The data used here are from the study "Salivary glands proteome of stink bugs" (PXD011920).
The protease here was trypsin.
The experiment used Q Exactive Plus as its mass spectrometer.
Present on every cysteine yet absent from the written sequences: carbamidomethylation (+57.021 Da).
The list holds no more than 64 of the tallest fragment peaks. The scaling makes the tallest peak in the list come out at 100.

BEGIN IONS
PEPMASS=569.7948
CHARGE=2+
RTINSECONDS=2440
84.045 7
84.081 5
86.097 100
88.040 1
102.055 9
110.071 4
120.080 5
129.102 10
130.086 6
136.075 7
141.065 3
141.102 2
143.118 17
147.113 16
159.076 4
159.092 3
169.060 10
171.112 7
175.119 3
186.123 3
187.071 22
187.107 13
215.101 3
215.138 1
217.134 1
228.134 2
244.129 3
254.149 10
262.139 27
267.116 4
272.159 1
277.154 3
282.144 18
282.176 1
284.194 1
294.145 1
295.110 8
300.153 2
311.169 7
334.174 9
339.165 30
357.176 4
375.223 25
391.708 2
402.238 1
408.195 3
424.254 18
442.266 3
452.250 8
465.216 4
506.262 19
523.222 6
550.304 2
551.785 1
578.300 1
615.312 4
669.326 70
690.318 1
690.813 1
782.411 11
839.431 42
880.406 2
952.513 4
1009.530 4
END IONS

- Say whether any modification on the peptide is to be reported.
  No, none.

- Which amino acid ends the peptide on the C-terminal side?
  Residue: lysine (K).

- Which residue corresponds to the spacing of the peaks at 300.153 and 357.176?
  The gap equals 57.023 and corresponds to glycine (G), which has a residue mass of 57.021.

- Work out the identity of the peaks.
  147.113: y1+, 262.139: y2+, 375.223: y3+, 506.262: y4+, 669.326: y5+, 782.411: y6+, 391.708: y6++, 839.431: y7+, 952.513: y8+, 1009.530: y9+, 187.071: b2+, 300.153: b3+, 357.176: b4+, 129.102: y1-H2O+, 130.086: y1-NH3+, 244.129: y2-H2O+, 169.060: b2-H2O+, 282.144: b3-H2O+, 339.165: b4-H2O+, 452.250: b5-H2O+, 615.312: b6-H2O+, 102.055: a1+, 159.076: a2+, 272.159: a3+, 143.118: internal GL-CO, 171.112: internal GL, 228.134: internal GLG, 267.116: internal YM-CO, 277.154: internal IY, 284.194: internal LGI, 295.110: internal YM, 334.174: internal GIY, 408.195: internal IYM, 465.216: internal GIYM, 523.222: internal YMLD, 84.045: E-H2O immonium, 84.081: K-NH3 immonium, 86.097: L/I immonium, 88.040: D immonium, 136.075: Y immonium

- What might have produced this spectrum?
    EGLGIYMLDK [0.99]